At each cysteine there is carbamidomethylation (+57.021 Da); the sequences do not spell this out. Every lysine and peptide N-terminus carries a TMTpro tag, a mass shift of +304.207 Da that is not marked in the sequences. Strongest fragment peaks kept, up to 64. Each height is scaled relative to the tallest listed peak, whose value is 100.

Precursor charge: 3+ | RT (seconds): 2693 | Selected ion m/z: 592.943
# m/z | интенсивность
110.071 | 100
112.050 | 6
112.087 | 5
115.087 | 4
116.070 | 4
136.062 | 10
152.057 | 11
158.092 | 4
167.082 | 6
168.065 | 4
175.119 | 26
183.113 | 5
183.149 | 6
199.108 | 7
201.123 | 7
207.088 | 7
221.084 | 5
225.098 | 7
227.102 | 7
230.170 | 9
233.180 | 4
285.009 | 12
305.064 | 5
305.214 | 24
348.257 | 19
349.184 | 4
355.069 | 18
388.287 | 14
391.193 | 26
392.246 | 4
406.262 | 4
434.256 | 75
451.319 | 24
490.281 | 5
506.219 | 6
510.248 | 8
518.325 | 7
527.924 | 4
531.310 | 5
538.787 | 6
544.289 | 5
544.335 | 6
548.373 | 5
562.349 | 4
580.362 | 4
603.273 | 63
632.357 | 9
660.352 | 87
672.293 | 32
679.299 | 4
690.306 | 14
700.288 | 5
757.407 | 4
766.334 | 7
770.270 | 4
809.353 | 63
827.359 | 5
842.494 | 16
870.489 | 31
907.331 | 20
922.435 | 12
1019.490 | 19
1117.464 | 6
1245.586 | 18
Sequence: EPEPLHS(ph)PDSER
Confidence in the match: 0.99
Other candidates: none in contention
Mods: phosphorylation on S7
Molecular formula: C66[13C]7H115N18[15N]2O29P
Explained intensity: 69%
Bonds covered: 10 of 11
Protein: Ral GTPase-activating protein subunit alpha-1 (Ralgapa1, O55007)
Protein positions: 1471-1482
Ion assignments: imm(H) 110.071, b3 660.352, b1 434.256, y5 603.273, y7-H3PO4 809.353, b5 870.489, y3 391.193, y1 175.119, whole tag 305.214, y7 907.331, y9-H3PO4 1019.490, y11-H3PO4 1245.586, a5 842.494, y8-H3PO4 922.435, a3 632.357, y9-H3PO4^2 510.248, internal PE 227.102, internal PE-CO 199.108, y9 1117.464, y4 506.219, b7-H3PO4^2 538.787, imm(R-NH3) 112.087, b2 531.310, internal HS(ph) 305.064, a1 406.262, y1-NH3 158.092, y6 770.270, b4 757.407

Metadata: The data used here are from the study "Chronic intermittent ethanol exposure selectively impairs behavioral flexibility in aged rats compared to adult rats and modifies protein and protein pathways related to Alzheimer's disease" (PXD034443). The sample analysed here came from Rattus norvegicus. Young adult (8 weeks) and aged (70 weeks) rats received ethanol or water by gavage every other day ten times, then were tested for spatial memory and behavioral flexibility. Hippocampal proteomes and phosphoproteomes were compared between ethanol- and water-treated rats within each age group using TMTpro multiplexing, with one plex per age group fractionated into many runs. The sample: material: hippocampus; time: aged (70 weeks old at start); extract: phosphopeptide enrichment; tmt mix: ethanol gavage and water gavage rats; fraction: 11. Digestion protease: trypsin. The instrument in this experiment was Q Exactive HF.